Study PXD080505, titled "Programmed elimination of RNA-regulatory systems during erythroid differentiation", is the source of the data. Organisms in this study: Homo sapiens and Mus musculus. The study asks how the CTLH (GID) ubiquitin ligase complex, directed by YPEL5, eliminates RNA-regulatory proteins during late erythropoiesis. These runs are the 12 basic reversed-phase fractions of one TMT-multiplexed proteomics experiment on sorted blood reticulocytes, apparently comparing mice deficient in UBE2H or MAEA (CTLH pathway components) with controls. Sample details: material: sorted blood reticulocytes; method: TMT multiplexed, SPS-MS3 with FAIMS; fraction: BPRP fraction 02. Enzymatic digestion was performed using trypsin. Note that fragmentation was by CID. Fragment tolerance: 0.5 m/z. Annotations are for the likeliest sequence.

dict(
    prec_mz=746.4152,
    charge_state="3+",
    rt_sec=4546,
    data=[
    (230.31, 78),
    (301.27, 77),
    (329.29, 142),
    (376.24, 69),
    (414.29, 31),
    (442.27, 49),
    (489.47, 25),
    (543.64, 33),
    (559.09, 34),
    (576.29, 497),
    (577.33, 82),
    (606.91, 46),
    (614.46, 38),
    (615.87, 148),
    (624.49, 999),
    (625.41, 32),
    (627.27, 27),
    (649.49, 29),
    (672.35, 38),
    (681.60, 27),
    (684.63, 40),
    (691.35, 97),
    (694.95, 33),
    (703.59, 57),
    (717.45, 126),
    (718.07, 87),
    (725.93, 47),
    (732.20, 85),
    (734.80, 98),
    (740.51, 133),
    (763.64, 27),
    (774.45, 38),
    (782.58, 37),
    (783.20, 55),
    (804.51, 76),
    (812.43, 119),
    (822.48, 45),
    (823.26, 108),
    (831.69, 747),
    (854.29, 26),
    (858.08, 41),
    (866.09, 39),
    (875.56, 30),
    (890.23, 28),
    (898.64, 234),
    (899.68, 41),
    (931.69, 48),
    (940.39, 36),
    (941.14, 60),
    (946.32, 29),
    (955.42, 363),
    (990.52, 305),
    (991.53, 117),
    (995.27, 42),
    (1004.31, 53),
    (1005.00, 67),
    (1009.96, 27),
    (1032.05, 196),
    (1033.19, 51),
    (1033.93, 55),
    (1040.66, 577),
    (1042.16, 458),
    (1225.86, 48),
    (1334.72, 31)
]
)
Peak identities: 376.24 (y1+); 489.47 (y2+); 576.29 (y3+); 691.35 (y4+); 804.51 (y5+); 812.43 (y12++); 898.64 (y14++); 955.42 (y15++); 329.29 (b1+); 442.27 (b2+); 614.46 (b4+); 875.56 (b6+); 717.45 (b11++); 831.69 (b13++); 931.69 (b15++); 301.27 (a1+); 414.29 (a2+); 740.51 (p-H2O+++); 577.33 (y3+ 13C)
Peptide: (+229.16)-VITAFNDGLNHLDSLK(+229.16), carrying a sodium ion in place of a proton (+21.982 Da) at an undetermined site, probability 0.90
Neutral mass: 2236.224 Da